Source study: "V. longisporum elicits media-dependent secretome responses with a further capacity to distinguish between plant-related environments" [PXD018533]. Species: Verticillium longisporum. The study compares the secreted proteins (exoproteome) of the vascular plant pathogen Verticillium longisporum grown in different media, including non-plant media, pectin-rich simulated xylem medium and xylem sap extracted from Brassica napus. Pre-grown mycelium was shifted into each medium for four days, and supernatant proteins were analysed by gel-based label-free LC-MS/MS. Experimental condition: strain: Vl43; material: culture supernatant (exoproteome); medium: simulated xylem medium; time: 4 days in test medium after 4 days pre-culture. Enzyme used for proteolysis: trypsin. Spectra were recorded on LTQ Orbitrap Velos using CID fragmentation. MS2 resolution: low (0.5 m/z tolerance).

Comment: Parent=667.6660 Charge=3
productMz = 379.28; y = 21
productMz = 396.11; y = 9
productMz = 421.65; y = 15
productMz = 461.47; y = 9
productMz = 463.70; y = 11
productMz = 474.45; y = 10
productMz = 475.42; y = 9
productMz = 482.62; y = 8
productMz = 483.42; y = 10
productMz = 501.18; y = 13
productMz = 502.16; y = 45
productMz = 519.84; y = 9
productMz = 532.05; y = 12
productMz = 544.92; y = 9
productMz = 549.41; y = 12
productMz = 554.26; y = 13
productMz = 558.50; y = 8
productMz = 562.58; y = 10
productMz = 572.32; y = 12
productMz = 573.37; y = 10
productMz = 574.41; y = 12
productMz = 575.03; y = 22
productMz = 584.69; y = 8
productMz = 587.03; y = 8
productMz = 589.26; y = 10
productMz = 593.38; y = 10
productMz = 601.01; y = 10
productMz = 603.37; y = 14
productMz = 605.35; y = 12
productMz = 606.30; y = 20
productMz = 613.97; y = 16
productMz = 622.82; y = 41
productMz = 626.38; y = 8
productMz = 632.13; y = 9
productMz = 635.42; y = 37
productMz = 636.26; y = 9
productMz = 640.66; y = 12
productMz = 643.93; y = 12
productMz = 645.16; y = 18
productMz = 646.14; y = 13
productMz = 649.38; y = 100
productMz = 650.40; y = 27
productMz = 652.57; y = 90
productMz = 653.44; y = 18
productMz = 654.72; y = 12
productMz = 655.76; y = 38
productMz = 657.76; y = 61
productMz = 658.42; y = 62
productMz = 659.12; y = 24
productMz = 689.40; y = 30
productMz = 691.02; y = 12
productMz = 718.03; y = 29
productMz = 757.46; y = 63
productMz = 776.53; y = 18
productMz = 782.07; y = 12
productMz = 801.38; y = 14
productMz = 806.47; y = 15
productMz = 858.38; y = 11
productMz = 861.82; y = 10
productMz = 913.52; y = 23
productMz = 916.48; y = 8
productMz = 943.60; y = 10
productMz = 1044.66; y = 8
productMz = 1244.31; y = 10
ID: LFC(cam)QGPPLTETPAQASQR
ID confidence: almost certain
Close rivals: none in contention
Modifications: carbamidomethylation on C3 | Chemical formula: C86H137N25O28S | Calculated mass: 1999.9786 Da | Share of listed intensity explained: 21% | Bonds covered: 7 of 17 | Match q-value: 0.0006 | Neutral mass: 1999.976 Da | Order taken from the database: L1-Q4, P6-L8, T9-E10, P12-Q14, S16-R18
What each peak is:
ion	m/z
y4	461.47
y7 +PAQ	757.46
y7++	379.28
y8 +T	858.38
y10++ +TE	544.92
b4	549.41
b5 +G	606.30
b8 +PPL	913.52
b11++ +TET	622.82
b15++	806.47
b11-H2O++	613.97
b10++ or y5-NH3	572.32
y5 or b5-NH3	589.26